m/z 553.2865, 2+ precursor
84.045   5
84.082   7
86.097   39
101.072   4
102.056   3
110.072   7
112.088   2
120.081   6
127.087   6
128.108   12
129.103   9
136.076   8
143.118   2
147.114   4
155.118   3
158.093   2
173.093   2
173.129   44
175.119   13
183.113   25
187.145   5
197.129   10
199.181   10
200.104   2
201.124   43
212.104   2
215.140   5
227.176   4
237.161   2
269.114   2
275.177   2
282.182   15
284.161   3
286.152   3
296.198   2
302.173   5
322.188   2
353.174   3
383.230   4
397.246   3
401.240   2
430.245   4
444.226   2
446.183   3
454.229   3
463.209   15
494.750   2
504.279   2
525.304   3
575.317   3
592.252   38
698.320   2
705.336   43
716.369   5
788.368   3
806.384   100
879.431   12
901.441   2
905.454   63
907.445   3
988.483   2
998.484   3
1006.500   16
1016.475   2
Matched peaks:
- 84.045: E-H2O immonium
- 86.097: L/I immonium
- 101.072: Q immonium
- 102.056: E immonium
- 112.088: R-NH3 immonium
- 158.093: y1-NH3
- 173.129: a2
- 175.119: y1
- 183.113: b2-H2O
- 187.145: int. TL-CO
- 197.129: int. TL-H2O
- 201.124: b2
- 215.140: int. TL
- 282.182: b3-H2O
- 284.161: int. TVT-H2O
- 286.152: y2-NH3
- 302.173: int. TVT
- 353.174: y5^2
- 383.230: b4-H2O
- 401.240: b4
- 444.226: y7-H2O^2
- 446.183: y3-NH3
- 463.209: y3
- 494.750: y8-H2O^2
- 592.252: y4
- 705.336: y5
- 788.368: y6-H2O
- 806.384: y6
- 905.454: y7
- 988.483: y8-H2O
- 1006.500: y8
Likeliest peptide: VTVTLEC(cam)QR
Certainty: 99%
Alternative assignments: none
Modified residues: carbamidomethylation on C7 | Bond coverage: 7 of 8 | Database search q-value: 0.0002 | Measured neutral mass: 1104.558 Da | Order not fixed by the main ion series: C7-Q8

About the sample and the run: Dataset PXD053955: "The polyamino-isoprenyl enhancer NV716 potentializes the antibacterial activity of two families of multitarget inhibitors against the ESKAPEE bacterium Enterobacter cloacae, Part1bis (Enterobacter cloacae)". This one is from Enterobacter cloacae. Sample details: strain: ATCC 23355; material: cell lysate; extract: streptavidin enrichment of click-labelled proteins. The digesting enzyme was trypsin. The peptides were measured on Q Exactive Plus. The peak lists were processed by MaxQuant, which moves fragments of known charge to their 1+ m/z.